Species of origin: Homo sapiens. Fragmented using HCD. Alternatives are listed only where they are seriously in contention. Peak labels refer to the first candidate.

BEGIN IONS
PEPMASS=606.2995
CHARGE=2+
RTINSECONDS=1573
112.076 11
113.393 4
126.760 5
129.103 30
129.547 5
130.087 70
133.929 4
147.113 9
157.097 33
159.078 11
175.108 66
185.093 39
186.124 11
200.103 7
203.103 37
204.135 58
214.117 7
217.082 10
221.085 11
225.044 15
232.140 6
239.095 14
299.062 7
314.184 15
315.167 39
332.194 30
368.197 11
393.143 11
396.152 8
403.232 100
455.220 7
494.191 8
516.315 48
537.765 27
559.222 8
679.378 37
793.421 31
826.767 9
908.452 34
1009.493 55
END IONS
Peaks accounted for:
129.103: y1-H2O
130.087: y1-NH3
147.113: y1
175.108: a2
185.093: b2-H2O
186.124: y2-H2O
200.103: internal AQ
203.103: b2
204.135: y2
217.082: internal TD
314.184: y3-H2O
315.167: y3-NH3
332.194: y3
393.143: internal DNY
403.232: y4
494.191: internal TDNY
516.315: y5
679.378: y6
793.421: y7
908.452: y8
1009.493: y9
Peptide: TTTDNYIAQGK, probability 99%
Modified residues: none | Chemical formula: C51H82N14O20 | Calculated monoisotopic mass: 1210.5830 Da | Intensity explained: 78% | Backbone bonds with an ion: 9 of 10 | Protein match: tRNA (guanine(27)-N(2))-dimethyltransferase (TRMT1L, Q7Z2T5) | Location: 599-609 | Species: Homo sapiens | Neutral mass: 1210.584 Da